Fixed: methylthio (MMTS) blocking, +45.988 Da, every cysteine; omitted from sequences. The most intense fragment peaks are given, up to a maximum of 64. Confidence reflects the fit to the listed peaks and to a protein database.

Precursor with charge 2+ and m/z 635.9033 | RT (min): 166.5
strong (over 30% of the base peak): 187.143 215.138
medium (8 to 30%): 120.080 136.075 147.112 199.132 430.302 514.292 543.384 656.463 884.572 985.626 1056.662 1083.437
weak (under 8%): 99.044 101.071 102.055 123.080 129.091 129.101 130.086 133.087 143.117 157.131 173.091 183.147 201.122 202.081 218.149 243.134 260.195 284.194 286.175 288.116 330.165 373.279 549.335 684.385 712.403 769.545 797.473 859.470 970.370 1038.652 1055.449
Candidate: TLATDILIGLLK
P(correct): 0.99
Other possibilities: none found
Molecular formula: C59H107N13O17
Precursor mass error: +1.0 ppm
Share of listed intensity explained: 67%
Cleavages seen: 10 of 11
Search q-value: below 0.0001
Matched peaks:
m/z 147.112: y1 +K
m/z 260.195: y2 +L
m/z 373.279: y3 +L
m/z 430.302: y4 +G
m/z 543.384: y5 +I
m/z 656.463: y6 +L
m/z 769.545: y7 +I
m/z 884.572: y8 +D
m/z 985.626: y9 +T
m/z 1056.662: y10 +A
m/z 215.138: b2 +TL
m/z 286.175: b3 +A
m/z 129.101: y1-H2O
m/z 130.086: y1-NH3
m/z 1038.652: y10-H2O
m/z 187.143: a2
m/z 173.091: int(AT)
m/z 284.194: int(LIG)
m/z 288.116: int(ATD)
m/z 330.165: int(TDI)

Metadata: The sample derives from Saccharomyces cerevisiae. Experimental condition: material: whole cell lysate, affinity pulldown eluate; medium: YPD; time: mid-exponential phase. Digestion of the proteins employed trypsin. Note that the instrument was Q Exactive.